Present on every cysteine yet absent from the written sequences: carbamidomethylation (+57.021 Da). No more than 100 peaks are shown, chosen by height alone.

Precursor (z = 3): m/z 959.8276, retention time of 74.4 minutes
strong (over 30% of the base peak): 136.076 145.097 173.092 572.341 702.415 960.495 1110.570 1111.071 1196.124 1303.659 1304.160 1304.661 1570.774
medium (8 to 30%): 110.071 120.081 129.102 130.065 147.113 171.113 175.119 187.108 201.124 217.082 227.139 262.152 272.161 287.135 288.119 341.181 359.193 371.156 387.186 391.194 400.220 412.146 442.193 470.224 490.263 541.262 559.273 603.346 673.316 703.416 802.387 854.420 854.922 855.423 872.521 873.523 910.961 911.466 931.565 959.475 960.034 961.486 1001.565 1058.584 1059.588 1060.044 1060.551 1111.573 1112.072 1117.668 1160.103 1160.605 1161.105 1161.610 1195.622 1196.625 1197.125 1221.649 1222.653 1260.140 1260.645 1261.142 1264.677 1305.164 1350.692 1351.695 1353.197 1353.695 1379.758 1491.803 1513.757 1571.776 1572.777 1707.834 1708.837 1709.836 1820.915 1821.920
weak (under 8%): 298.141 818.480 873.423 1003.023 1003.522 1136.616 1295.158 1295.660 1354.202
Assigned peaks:
ion	m/z
y1 +R	175.119
y2 +S	262.152
y3 +E	391.194
y4 +V	490.263
y5 +I	603.346
y6 +V	702.415
y8 +GI	872.521
y9 +E	1001.565
y10 +G	1058.584
y11 +Y	1221.649
y12 +E	1350.692
y13 +Y	1513.757
y14 +G	1570.774
y15 +H	1707.834
y15^2	854.420
y16 +I	1820.915
y16^2	910.961
y18^2 +AI	1003.023
y19^2 +N	1060.044
y20^2 +T	1110.570
y21^2 +V	1160.103
y22^2 +A	1195.622
y23^2 +E	1260.140
y24^2 +S	1303.659
y25^2 +V	1353.197
b2 +TA	173.092
b3 +V	272.161
b4 +S	359.193
b6 +EA	559.273
b4-H2O	341.181
b5-H2O	470.224
b6-H2O	541.262
a2	145.097
internal-AV	171.113
internal-VS	187.108
internal-VT	201.124
internal-SE	217.082
internal-TNA	287.135
internal-SEA	288.119
internal-AVSE	387.186
internal-TNAI	400.220
imm(H)	110.071
imm(Y)	136.076
y6 M+1	703.416
y15^2 M+1	854.922
y15^2 M+2	855.423
y8 M+1	873.523
y16^2 M+1	911.466
y18^2 M+1	1003.522
y10 M+1	1059.588
y19^2 M+1	1060.551
y20^2 M+1	1111.071
y20^2 M+2	1111.573
y20^2 M+3	1112.072
y21^2 M+1	1160.605
y21^2 M+2	1161.105
y21^2 M+3	1161.610
y22^2 M+1	1196.124
y22^2 M+2	1196.625
y22^2 M+3	1197.125
y11 M+1	1222.653
y23^2 M+1	1260.645
y23^2 M+2	1261.142
y24^2 M+1	1304.160
y24^2 M+2	1304.661
y24^2 M+3	1305.164
y12 M+1	1351.695
y25^2 M+1	1353.695
y25^2 M+2	1354.202
y14 M+1	1571.776
y14 M+2	1572.777
y15 M+1	1708.837
y15 M+2	1709.836
y16 M+1	1821.920
Possible peptides:
1) TAVSEAVTNAIIHGYEYGEGIVIVESR (prob. 99%)
PTMs: none; Elemental formula: C127H201N33O43; Mass error: +1.9 ppm; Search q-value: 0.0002; Stretches of unproven order: T1-A2, A10-I11, G20-I21

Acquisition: The enzyme used for digestion was trypsin. Fragmentation: HCD; instrument: Orbitrap Exploris 480.